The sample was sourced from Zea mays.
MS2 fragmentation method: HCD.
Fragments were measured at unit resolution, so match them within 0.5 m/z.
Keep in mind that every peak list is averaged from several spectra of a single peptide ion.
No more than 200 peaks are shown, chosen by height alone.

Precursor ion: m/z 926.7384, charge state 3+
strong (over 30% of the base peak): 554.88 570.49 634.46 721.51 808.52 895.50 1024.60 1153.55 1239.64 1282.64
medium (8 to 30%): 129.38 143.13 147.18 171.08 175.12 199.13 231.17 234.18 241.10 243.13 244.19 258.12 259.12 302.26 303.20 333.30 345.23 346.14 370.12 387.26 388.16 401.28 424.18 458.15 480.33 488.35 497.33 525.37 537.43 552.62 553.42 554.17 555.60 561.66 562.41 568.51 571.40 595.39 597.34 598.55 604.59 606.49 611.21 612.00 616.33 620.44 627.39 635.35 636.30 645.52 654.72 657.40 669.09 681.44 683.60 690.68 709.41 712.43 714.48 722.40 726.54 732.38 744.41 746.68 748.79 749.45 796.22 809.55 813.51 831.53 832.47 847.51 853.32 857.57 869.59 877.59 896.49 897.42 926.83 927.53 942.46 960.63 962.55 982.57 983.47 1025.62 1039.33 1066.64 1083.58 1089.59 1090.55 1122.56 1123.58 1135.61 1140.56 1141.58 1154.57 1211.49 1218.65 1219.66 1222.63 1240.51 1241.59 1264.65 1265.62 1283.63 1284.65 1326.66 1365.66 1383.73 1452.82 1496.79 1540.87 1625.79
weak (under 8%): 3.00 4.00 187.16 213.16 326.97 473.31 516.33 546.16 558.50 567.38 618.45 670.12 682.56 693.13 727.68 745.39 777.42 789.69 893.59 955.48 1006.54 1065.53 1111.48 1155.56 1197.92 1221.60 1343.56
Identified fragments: y(1) +K 147.18 | y(2) +S 234.18 | y(3) +V 333.30 | y(4) +M(ox) 480.33 | y(5) +G 537.43 | y(6) +P 634.46 | y(7) +S 721.51 | y(8) +S 808.52 | y(9) +S 895.50 | y(10) +E 1024.60 | y(11) +E 1153.55 | y(12) +E 1282.64 | y(14) +GL 1452.82 | b(4) 345.23 | b(6) +IH 595.39 | b(7) +N 709.41 | b(10) +SGE 982.57 | b(11) +T 1083.58 | b(12) +G 1140.56 | b(13) +V 1239.64 | b(13)²⁺ 620.44 | b(14) +S 1326.66 | b(15) +G 1383.73 | b(16) +L 1496.79 | b(17) +E 1625.79 | b(17)²⁺ 813.51 | b(19)²⁺ +EE 942.46 | y(10)-H2O 1006.54 | y(11)-H2O 1135.61 | b(3)-NH3 213.16 | b(11)-H2O 1065.53 | b(12)-H2O 1122.56 | b(13)-H2O 1221.60 | b(13)-NH3 1222.63 | b(15)-H2O 1365.66 | a(6) 567.38 | a(7) 681.44 | y(6) iso1 635.35 | y(7) iso1 722.40 | y(8) iso1 809.55 | y(9) iso1 896.49 | b(10) iso1 983.47 | y(10) iso1 1025.62 | b(12) iso1 1141.58 | y(11) iso1 1154.57 | b(13) iso1 1240.51 | y(12) iso1 1283.63
Best candidate: GDGDIHNSGETGVSGLEEESSSPGM(ox)VSK, probability 0.99
Mods: oxidation on M25
Calculated mass: 2777.1934 Da
Intensity explained: 42%
Stretches of unproven order: G1-D4, I5-H6, S8-E10